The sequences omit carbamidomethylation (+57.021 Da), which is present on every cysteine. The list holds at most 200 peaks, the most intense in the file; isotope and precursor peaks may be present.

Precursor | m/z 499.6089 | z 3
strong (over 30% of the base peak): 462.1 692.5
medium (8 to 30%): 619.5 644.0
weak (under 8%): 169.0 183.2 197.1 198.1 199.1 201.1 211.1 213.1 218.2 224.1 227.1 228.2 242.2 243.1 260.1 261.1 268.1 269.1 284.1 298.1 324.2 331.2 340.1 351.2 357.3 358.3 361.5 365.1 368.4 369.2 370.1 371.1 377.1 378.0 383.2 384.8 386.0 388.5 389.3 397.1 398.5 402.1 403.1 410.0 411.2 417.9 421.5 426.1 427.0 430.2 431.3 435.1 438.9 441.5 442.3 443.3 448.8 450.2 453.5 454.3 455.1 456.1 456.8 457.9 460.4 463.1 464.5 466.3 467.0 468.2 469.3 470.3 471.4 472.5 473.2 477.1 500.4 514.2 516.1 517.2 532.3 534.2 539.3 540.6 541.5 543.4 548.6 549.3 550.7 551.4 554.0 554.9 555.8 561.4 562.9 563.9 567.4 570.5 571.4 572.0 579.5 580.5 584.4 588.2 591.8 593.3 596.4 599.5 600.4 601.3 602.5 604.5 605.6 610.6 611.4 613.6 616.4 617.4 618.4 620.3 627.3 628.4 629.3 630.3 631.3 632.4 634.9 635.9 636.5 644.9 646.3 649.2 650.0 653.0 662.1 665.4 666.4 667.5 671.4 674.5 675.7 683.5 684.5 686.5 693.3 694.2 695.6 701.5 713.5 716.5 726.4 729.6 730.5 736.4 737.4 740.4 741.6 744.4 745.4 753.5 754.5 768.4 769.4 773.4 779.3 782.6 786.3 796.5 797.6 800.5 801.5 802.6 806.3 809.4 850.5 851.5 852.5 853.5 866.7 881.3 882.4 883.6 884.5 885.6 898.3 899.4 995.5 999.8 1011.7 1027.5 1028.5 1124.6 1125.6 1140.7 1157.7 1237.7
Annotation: y(2) (260.1), y(5) (616.4), y(10) 2+ (579.5), y(11) 2+ (644.0), y(12) 2+ (692.5), y(12) 3+ (462.1), b(8) 2+ (441.5), b(11) 2+ (619.5), y(11)-H2O 2+ (634.9), y(12)-H2O 2+ (683.5), y(5) isotope (617.4)
Candidate sequences:
* IPEGTFVHNIELK	very high, 99%
Molecular formula: C69H109N17O20
Calculated mass: 1495.8035 Da
Error: +0.9 ppm
Explained intensity: 67%
Protein: Large ribosomal subunit protein uL2 (rplB, Q601L2)
Protein positions: 136-148
Organism: Mesomycoplasma hyopneumoniae

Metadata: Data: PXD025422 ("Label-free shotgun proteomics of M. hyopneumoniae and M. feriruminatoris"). Species listed for the study: Mesomycoplasma hyopneumoniae 232 and Mycoplasma feriruminatoris. Recorded for this sample: strain: 232; material: cells; medium: Hayflick medium without glucose with 0.5% sodium pyruvate; time: 48 h growth. Digested with trypsin. Acquired on LTQ Orbitrap Velos with CID. MS2 resolution: low (0.5 m/z tolerance).